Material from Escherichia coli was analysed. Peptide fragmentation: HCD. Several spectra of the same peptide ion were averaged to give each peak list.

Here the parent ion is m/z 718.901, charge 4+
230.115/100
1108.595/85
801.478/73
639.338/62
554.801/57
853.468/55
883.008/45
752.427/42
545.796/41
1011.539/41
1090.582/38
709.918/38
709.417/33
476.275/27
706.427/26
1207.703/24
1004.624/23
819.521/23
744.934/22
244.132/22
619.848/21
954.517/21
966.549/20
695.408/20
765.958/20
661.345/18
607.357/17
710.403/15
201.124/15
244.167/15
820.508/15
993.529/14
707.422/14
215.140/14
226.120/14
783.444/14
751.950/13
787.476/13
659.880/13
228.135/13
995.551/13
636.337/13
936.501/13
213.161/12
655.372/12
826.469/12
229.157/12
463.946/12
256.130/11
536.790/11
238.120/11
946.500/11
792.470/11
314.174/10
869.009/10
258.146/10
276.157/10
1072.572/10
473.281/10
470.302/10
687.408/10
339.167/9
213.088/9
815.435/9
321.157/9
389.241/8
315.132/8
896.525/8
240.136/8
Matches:
* LDKLHVLGKGEQVLAYPGTTLYSLEK (firm)
Calculated monoisotopic mass: 2871.5746 Da
Intensity explained: 67%
Taxon: Escherichia coli
Order not fixed by the main ion series: L1-L4, G8-K9, G10-Q12, E25-K26
Explained peaks: 201.124 is a2; 213.161 is internal VL; 215.140 is internal TL; 228.135 is internal QV; 238.120 is internal PGT-H2O; 244.132 is internal DK; 256.130 is internal PGT; 258.146 is y2-H2O; 276.157 is y2; 315.132 is internal GEQ; 389.241 is y3; 470.302 is b4; 473.281 is b13^3; 476.275 is y4; 545.796 is y10-H2O^2; 554.801 is y10^2; 607.357 is b5; 636.337 is y11^2; 639.338 is y5; 659.880 is b12^2; 706.427 is b6; 707.422 is b6 13C; 709.417 is b13^2; 709.918 is b13^2 13C; 752.427 is y6; 765.958 is b14^2; 792.470 is b15-H2O^2; 801.478 is b15^2; 819.521 is b7; 853.468 is y7; 883.008 is b16^2; 936.501 is y8-H2O; 954.517 is y8; 993.529 is y9-H2O; 1004.624 is b9; 1011.539 is y9; 1090.582 is y10-H2O; 1108.595 is y10